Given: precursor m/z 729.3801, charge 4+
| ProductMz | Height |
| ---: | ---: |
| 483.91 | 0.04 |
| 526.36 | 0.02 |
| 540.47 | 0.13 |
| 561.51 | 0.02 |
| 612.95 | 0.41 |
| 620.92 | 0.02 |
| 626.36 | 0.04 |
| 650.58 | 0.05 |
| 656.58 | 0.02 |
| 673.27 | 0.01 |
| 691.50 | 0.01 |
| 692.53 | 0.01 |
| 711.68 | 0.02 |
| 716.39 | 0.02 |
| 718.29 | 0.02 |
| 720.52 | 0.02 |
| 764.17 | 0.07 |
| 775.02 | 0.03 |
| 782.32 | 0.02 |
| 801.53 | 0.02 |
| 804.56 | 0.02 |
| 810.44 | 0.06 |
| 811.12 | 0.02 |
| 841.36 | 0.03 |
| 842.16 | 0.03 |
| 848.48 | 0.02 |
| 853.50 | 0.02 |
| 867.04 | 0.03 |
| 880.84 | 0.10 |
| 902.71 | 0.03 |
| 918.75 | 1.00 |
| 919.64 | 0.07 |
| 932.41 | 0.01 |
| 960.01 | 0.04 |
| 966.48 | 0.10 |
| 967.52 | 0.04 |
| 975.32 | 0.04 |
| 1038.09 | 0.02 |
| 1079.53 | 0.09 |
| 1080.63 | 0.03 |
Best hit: AGFPPGVINILPGPGSSIGQAMSEHPDIR, fairly confident
Mods: none; Formula: C129H204N36O39S; Theoretical neutral mass: 2913.4807 Da; Error: +3.6 ppm; Explained intensity: 66%; Cleavages seen: 4 of 28; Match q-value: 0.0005; Protein: 10-formyltetrahydrofolate dehydrogenase (A0A8W8LWV5); Organism: Magallana gigas; Observed mass: 2913.491 Da
Peak labels:
- b11++, 540.47
- y18+++, 612.95
- b7+, 626.36
- y16++, 841.36
- y26+++, 880.84
- y18++, 918.75
- b11+, 1079.53
- b11+ 13C, 1080.63

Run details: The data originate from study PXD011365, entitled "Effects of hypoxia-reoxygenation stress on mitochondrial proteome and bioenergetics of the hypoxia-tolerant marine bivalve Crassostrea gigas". The sample under study is from Magallana gigas. Digestion enzyme: trypsin. Method used for fragmentation: CID. Expect fragment mass errors of up to 0.5 m/z.